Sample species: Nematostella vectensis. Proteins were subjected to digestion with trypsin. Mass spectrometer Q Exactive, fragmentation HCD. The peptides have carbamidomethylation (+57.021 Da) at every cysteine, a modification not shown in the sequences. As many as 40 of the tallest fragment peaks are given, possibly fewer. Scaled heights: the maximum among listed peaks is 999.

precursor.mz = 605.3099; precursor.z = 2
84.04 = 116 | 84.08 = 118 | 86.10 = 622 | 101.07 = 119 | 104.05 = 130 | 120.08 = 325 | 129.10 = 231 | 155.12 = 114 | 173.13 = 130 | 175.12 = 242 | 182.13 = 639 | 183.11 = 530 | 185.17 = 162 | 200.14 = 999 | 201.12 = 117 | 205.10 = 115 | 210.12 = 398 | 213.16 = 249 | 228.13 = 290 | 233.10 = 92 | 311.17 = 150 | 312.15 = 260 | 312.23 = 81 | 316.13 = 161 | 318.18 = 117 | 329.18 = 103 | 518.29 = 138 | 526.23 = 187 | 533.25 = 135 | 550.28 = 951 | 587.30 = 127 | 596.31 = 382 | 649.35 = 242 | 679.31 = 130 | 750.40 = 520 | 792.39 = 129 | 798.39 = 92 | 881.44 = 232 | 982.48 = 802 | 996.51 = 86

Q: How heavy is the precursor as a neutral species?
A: The value is 1208.605 Da, the product of (m/z − 1.00728) and 2.

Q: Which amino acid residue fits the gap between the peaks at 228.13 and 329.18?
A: Difference 101.05, in line with threonine (T) (residue mass 101.05).

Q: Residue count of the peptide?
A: Residues: 10.

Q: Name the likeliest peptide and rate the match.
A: QVTMTVPFMR [99%]

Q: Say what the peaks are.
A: 175.12 [y1 +R] | 550.28 [y4 +PFM] | 649.35 [y5 +V] | 750.40 [y6 +T] | 881.44 [y7 +M] | 982.48 [y8 +T] | 228.13 [b2 +QV] | 329.18 [b3 +T] | 533.25 [y4-NH3] | 210.12 [b2-H2O] | 311.17 [b3-H2O] | 312.15 [b3-NH3] | 101.07 [a1] | 200.14 [a2] | 596.31 [precursor-H2O^2+] | 173.13 [VT-CO internal] | 183.11 [VT-H2O internal] | 201.12 [VT internal] | 205.10 [TM-CO internal] | 233.10 [TM internal] | 84.04 [Imm-Q-NH3] | 104.05 [Imm-M] | 120.08 [Imm-F]

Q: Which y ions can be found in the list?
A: y1, y4, y5, y6, y7 and y8.